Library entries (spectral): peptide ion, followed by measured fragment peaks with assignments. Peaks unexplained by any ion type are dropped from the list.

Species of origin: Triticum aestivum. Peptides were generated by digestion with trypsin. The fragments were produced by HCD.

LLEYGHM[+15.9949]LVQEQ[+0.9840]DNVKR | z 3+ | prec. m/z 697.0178
110.071	295	immonium H
136.076	333	immonium Y
175.120	411	y1
199.181	535	a2
227.177	209	b2
350.135	999	internal EYG
516.329	104	y4
631.348	117	y5
760.398	119	y6
860.405	84	b7
889.448	192	y7
931.943	85	y15(2+)
1000.464	97	y8-NH3
1017.499	201	y8
1116.568	140	y9
1229.646	120	y10
Estimated probability: 0.95

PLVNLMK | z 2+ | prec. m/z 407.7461
129.103	407	y1-H2O
130.087	351	y1-NH3
147.113	486	y1
183.150	999	a2
185.166	64	internal LV-CO
200.140	97	internal NL-CO
211.145	446	b2
213.161	82	internal LV
214.119	370	internal VN
228.135	223	internal NL
260.143	61	y2-H2O
278.154	444	y2
310.213	125	b3
327.204	739	internal LVN
359.177	74	internal NLM
391.240	154	y3
424.256	383	b4
440.288	153	internal LVNL
488.252	43	y4-NH3
505.280	252	y4
509.346	135	a5
537.344	169	b5
604.352	387	y5
717.435	469	y6
Estimated probability: 0.99